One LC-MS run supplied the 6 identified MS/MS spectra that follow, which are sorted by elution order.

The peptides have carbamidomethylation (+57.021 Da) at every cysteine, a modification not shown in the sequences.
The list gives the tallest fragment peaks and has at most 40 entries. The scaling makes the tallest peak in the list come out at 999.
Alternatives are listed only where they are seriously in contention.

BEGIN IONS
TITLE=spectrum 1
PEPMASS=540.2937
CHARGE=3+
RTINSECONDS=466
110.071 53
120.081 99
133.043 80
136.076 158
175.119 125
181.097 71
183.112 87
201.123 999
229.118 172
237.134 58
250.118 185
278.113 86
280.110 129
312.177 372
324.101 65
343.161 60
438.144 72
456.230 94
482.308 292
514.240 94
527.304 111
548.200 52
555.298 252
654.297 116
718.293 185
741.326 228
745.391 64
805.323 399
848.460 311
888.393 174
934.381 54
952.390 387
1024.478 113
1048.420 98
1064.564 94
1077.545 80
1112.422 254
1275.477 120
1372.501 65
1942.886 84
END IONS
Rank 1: RQNGVPEENLPPIR
Match confidence: 90%
Lower-ranked matches: none in contention
Ions assigned:
y(1) +R: 175.12
y(4) +PPI: 482.31
y(9): 1064.56
b(4): 456.23
b(5) +V: 555.30
b(9): 1024.48
a(5): 527.30

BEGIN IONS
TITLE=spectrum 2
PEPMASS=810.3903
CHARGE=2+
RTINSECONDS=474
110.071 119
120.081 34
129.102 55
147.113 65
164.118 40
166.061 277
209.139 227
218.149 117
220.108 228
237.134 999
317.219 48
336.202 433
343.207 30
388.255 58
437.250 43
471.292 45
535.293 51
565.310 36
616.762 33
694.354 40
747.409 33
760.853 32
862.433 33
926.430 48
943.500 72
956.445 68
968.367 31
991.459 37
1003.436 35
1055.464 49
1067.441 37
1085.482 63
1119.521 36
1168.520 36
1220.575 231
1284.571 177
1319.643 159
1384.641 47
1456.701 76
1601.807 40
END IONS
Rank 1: VHVTQEDFEM(ox)AVAK
Match confidence: 99%
Lower-ranked matches: none in contention
Ions assigned:
y(1) +K: 147.11
y(2) +A: 218.15
y(3) +V: 317.22
y(4) +A: 388.26
y(5) +M(ox): 535.29
y(8) +DFE: 926.43
y(9) +E: 1055.46
y(11) +TQ: 1284.57
y(13)^2+ +HV: 760.85
b(2) +VH: 237.13
b(3) +V: 336.20
b(4) +T: 437.25
b(5) +Q: 565.31
b(6) +E: 694.35
b(8) +DF: 956.45
b(9) +E: 1085.48
b(10)^2+ +M(ox): 616.76
y(1)-H2O: 129.10
y(5)-CH4SO: 471.29
y(8)-CH4SO: 862.43
y(11)-CH4SO: 1220.58
y(12)-CH4SO: 1319.64
y(13)-CH4SO: 1456.70
b(10)-CH4SO: 1168.52
a(2): 209.14
imm H: 110.07
imm F: 120.08

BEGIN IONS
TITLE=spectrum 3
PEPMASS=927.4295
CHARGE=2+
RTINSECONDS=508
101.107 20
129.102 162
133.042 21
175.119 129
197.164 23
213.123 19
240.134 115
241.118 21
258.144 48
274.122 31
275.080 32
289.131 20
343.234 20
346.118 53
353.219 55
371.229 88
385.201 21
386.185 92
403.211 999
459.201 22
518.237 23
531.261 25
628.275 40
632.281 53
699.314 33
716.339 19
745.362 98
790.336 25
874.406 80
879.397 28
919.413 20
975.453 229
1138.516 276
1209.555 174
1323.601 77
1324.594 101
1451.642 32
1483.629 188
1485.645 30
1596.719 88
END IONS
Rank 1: KEICNAYTELNDPMR
Match confidence: 99%
Lower-ranked matches: none in contention
Ions assigned:
y(1) +R: 175.12
y(3) +PM: 403.21
y(4) +D: 518.24
y(5) +N: 632.28
y(6) +L: 745.36
y(7) +E: 874.41
y(8) +T: 975.45
y(9) +Y: 1138.52
y(10) +A: 1209.56
y(11) +N: 1323.60
y(12) +C: 1483.63
y(13) +I: 1596.72
b(2) +KE: 258.14
b(3) +I: 371.23
b(4) +C: 531.26
b(6) +NA: 716.34
b(7) +Y: 879.40
b(12): 1451.64
y(2)-NH3: 289.13
y(3)-H2O: 385.20
y(3)-NH3: 386.19
b(2)-H2O: 240.13
b(2)-NH3: 241.12
b(3)-H2O: 353.22
b(5)-NH3: 628.28
b(6)-NH3: 699.31
a(1): 101.11
a(3): 343.23
int IC: 274.12
int CN: 275.08
int CNA: 346.12
int ICNA: 459.20
imm C(cam): 133.04
y(11) M+1: 1324.59

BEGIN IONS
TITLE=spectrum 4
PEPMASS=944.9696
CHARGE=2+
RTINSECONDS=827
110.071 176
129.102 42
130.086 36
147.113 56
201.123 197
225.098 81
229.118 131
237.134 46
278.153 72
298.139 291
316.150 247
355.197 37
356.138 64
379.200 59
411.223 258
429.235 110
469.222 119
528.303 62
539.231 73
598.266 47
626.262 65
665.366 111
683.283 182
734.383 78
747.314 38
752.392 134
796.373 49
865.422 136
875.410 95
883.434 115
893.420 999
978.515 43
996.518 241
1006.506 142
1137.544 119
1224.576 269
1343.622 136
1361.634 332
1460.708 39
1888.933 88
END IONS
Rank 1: DISLVHSMIPLGSCTMK
Match confidence: 99%
Lower-ranked matches: none in contention
Ions assigned:
y(1) +K: 147.11
y(2) +M: 278.15
y(3) +T: 379.20
y(4) +C: 539.23
y(5) +S: 626.26
y(6) +G: 683.28
y(7) +L: 796.37
y(8) +P: 893.42
y(9) +I: 1006.51
y(10) +M: 1137.54
y(11) +S: 1224.58
y(12) +H: 1361.63
y(13) +V: 1460.71
b(2) +DI: 229.12
b(3) +S: 316.15
b(4) +L: 429.24
b(5) +V: 528.30
b(6) +H: 665.37
b(7) +S: 752.39
b(8) +M: 883.43
b(9) +I: 996.52
y(1)-H2O: 129.10
y(1)-NH3: 130.09
y(8)-H2O: 875.41
y(12)-H2O: 1343.62
b(3)-H2O: 298.14
b(4)-H2O: 411.22
b(7)-H2O: 734.38
b(8)-H2O: 865.42
b(9)-H2O: 978.52
a(2): 201.12
p: 1888.93
int HS: 225.10
int VH: 237.13
int PLGS: 355.20
int HSM: 356.14
int HSMI: 469.22
imm H: 110.07

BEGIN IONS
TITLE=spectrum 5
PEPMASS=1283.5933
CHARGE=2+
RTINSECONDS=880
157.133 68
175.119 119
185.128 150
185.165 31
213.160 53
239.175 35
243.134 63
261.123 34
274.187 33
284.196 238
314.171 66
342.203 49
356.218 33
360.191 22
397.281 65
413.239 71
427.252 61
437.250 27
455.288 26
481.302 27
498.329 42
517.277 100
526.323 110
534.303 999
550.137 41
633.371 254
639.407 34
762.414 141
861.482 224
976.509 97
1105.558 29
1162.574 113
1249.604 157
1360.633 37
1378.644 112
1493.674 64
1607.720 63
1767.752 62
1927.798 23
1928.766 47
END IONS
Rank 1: ALVLELCCNDESGEDVEVPYVR
Match confidence: 99%
Lower-ranked matches: none in contention
Ions assigned:
y(1) +R: 175.12
y(2) +V: 274.19
y(3) +Y: 437.25
y(4) +P: 534.30
y(5) +V: 633.37
y(6) +E: 762.41
y(7) +V: 861.48
y(8) +D: 976.51
y(9) +E: 1105.56
y(10) +G: 1162.57
y(11) +S: 1249.60
y(12) +E: 1378.64
y(13) +D: 1493.67
y(14) +N: 1607.72
y(15) +C: 1767.75
b(2) +AL: 185.13
b(3) +V: 284.20
b(4) +L: 397.28
b(5) +E: 526.32
b(6) +L: 639.41
y(4)-NH3: 517.28
y(12)-H2O: 1360.63
a(2): 157.13
a(5): 498.33
int LV-CO: 185.17
int LV: 213.16
int LE: 243.13
int PY: 261.12
int VLE: 342.20
int LEL: 356.22
int VPY: 360.19
int LVLE: 455.29
int CCND: 550.14

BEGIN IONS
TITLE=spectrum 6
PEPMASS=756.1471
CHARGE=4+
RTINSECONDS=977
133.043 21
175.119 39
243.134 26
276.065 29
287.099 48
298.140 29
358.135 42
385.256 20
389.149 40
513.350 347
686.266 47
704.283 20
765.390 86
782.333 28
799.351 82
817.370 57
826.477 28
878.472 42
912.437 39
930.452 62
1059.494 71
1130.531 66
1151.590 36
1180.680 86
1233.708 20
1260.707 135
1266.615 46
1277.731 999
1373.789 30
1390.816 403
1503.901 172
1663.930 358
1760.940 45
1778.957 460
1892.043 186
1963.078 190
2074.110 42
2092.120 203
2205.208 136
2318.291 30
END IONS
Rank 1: DGNASGTTLLEALDCILPPTRPTDKPLR
Match confidence: 99%
Lower-ranked matches: none in contention
Ions assigned:
y(1) +R: 175.12
y(3) +PL: 385.26
y(4) +K: 513.35
y(7) +PTD: 826.48
y(10) +PTR: 1180.68
y(11) +P: 1277.73
y(12) +L: 1390.82
y(13) +I: 1503.90
y(14) +C: 1663.93
y(15) +D: 1778.96
y(16) +L: 1892.04
y(17) +A: 1963.08
y(18) +E: 2092.12
y(19) +L: 2205.21
y(20) +L: 2318.29
y(22)^2+ +TT: 1260.71
b(3) +DGN: 287.10
b(4) +A: 358.14
b(8): 704.28
b(9) +L: 817.37
b(10) +L: 930.45
b(11) +E: 1059.49
b(12) +A: 1130.53
y(12)-NH3: 1373.79
y(15)-H2O: 1760.94
y(18)-H2O: 2074.11
b(9)-H2O: 799.35
b(10)-H2O: 912.44
int LE: 243.13
int DC: 276.07
int LDC: 389.15
imm C(cam): 133.04

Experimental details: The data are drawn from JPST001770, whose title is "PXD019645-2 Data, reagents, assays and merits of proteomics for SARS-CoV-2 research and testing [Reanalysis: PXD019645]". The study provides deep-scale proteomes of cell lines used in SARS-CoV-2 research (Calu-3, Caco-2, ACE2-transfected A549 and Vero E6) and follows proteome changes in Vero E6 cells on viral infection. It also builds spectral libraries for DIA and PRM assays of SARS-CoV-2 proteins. The digest was prepared with trypsin. Measured on Orbitrap Fusion Lumos.